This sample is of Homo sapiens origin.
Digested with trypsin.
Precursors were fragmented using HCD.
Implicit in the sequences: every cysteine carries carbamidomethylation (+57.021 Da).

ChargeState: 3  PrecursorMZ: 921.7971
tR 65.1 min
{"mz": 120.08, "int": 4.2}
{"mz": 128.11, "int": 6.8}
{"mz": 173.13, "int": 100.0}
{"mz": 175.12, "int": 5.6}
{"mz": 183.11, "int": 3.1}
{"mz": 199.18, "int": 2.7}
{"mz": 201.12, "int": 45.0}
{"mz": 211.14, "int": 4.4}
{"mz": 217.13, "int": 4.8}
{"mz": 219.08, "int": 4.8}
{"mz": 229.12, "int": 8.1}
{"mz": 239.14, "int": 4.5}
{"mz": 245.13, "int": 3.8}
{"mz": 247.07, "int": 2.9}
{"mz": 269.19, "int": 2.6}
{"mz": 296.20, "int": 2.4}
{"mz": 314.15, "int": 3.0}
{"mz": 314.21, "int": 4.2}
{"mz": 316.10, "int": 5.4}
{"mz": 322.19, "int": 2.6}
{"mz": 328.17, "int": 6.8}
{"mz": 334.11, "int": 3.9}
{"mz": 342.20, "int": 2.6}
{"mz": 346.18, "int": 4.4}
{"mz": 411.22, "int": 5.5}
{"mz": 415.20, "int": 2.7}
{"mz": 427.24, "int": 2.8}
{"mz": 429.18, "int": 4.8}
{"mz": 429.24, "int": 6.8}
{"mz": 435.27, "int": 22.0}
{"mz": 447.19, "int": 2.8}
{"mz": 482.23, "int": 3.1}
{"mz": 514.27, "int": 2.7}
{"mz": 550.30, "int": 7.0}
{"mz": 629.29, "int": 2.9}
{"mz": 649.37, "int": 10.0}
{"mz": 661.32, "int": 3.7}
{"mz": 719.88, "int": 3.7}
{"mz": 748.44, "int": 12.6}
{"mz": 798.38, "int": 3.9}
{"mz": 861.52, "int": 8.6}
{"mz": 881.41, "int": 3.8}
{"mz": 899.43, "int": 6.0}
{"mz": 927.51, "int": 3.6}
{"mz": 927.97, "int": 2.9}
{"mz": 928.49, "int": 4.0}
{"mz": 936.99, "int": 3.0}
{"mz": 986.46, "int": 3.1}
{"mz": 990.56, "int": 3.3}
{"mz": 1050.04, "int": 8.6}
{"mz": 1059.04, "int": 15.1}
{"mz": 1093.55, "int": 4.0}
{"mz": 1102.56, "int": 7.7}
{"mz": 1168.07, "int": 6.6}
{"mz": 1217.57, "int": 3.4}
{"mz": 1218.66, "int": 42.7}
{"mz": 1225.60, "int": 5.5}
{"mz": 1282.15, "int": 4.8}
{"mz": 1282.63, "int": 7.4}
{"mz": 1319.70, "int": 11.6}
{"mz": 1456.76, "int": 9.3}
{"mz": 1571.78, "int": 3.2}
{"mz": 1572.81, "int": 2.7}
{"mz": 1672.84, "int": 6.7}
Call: SILDMSPFTVTDHTPMEIVVDIFR
Reliability: confident
Other possibilities: none close
PTMs: none
Calculated monoisotopic mass: 2762.3659 Da
Species: Homo sapiens
Order taken from the database: S1-I2, P7-F8, T9-V10, P15-M16
Peaks accounted for:
{"mz": 120.08, "int": 4.2} F immonium
{"mz": 128.11, "int": 6.8} unknown
{"mz": 173.13, "int": 100.0} a2
{"mz": 175.12, "int": 5.6} y1
{"mz": 183.11, "int": 3.1} b2-H2O
{"mz": 199.18, "int": 2.7} unknown
{"mz": 201.12, "int": 45.0} b2
{"mz": 211.14, "int": 4.4} unknown
{"mz": 217.13, "int": 4.8} int PF-CO
{"mz": 219.08, "int": 4.8} int MS
{"mz": 229.12, "int": 8.1} int LD
{"mz": 239.14, "int": 4.5} unknown
{"mz": 245.13, "int": 3.8} int PF
{"mz": 247.07, "int": 2.9} int DM
{"mz": 269.19, "int": 2.6} unknown
{"mz": 296.20, "int": 2.4} b3-H2O
{"mz": 314.15, "int": 3.0} unknown
{"mz": 314.21, "int": 4.2} b3
{"mz": 316.10, "int": 5.4} int DMS-H2O
{"mz": 322.19, "int": 2.6} y2
{"mz": 328.17, "int": 6.8} int PFT-H2O
{"mz": 334.11, "int": 3.9} int DMS
{"mz": 342.20, "int": 2.6} int ILD
{"mz": 346.18, "int": 4.4} int PFT
{"mz": 411.22, "int": 5.5} b4-H2O
{"mz": 415.20, "int": 2.7} unknown
{"mz": 427.24, "int": 2.8} unknown
{"mz": 429.18, "int": 4.8} unknown
{"mz": 429.24, "int": 6.8} b4
{"mz": 435.27, "int": 22.0} y3
{"mz": 447.19, "int": 2.8} int LDMS
{"mz": 482.23, "int": 3.1} unknown
{"mz": 514.27, "int": 2.7} unknown
{"mz": 550.30, "int": 7.0} y4
{"mz": 629.29, "int": 2.9} unknown
{"mz": 649.37, "int": 10.0} y5
{"mz": 661.32, "int": 3.7} int PFTVTD
{"mz": 719.88, "int": 3.7} y12-H2O^2+
{"mz": 748.44, "int": 12.6} y6
{"mz": 798.38, "int": 3.9} unknown
{"mz": 861.52, "int": 8.6} y7
{"mz": 881.41, "int": 3.8} unknown
{"mz": 899.43, "int": 6.0} unknown
{"mz": 927.51, "int": 3.6} unknown
{"mz": 927.97, "int": 2.9} y16-H2O^2+
{"mz": 928.49, "int": 4.0} unknown
{"mz": 936.99, "int": 3.0} y16^2+
{"mz": 986.46, "int": 3.1} unknown
{"mz": 990.56, "int": 3.3} y8
{"mz": 1050.04, "int": 8.6} y18-H2O^2+
{"mz": 1059.04, "int": 15.1} y18^2+
{"mz": 1093.55, "int": 4.0} y19-H2O^2+
{"mz": 1102.56, "int": 7.7} y19^2+
{"mz": 1168.07, "int": 6.6} y20^2+
{"mz": 1217.57, "int": 3.4} unknown
{"mz": 1218.66, "int": 42.7} y10
{"mz": 1225.60, "int": 5.5} y21^2+
{"mz": 1282.15, "int": 4.8} unknown
{"mz": 1282.63, "int": 7.4} unknown
{"mz": 1319.70, "int": 11.6} y11
{"mz": 1456.76, "int": 9.3} y12
{"mz": 1571.78, "int": 3.2} y13
{"mz": 1572.81, "int": 2.7} unknown
{"mz": 1672.84, "int": 6.7} y14